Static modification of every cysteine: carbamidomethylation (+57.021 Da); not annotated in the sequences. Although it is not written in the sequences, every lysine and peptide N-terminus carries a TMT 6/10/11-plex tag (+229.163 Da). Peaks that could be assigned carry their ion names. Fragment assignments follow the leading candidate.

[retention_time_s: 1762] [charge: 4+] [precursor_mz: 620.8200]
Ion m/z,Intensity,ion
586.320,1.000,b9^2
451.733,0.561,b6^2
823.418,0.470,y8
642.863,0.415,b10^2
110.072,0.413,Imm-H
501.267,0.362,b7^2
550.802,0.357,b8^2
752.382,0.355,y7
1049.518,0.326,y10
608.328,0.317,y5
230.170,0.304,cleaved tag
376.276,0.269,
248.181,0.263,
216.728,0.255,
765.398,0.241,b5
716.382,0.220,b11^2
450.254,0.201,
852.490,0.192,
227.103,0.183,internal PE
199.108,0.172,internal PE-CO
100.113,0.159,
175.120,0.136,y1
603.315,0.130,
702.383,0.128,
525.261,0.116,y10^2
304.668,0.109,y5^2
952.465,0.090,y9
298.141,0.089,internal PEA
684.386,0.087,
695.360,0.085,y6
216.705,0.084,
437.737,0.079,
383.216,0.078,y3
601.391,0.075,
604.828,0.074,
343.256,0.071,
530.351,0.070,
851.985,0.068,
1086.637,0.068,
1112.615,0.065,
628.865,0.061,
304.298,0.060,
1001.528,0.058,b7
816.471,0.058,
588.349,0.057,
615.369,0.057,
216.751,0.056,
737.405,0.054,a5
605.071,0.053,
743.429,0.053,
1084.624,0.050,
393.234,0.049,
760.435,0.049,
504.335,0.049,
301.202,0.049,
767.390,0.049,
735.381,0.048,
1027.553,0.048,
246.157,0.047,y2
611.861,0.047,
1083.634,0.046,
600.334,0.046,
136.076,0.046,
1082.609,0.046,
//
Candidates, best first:
- TFTGEHVVALM(ox)PEAGSPQHAR, probability 0.99
Chemical formula: C105[13C]4H171N30[15N]O33S
Monoisotopic mass: 2479.2481 Da
Precursor mass error: +1.1 ppm
Explained intensity: 66%
Protein's organism: Rattus norvegicus
Neutral mass: 2479.251 Da

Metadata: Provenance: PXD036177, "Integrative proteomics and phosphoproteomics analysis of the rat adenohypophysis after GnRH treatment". The biological source of the sample is Rattus norvegicus. Experimental condition: material: adenohypophysis; multiplexed conditions: negative control and GnRH (gonadorelin) treated. The protein sample was treated with trypsin for digestion. The mass spectrometer used was Q Exactive HF, with HCD as the fragmentation method.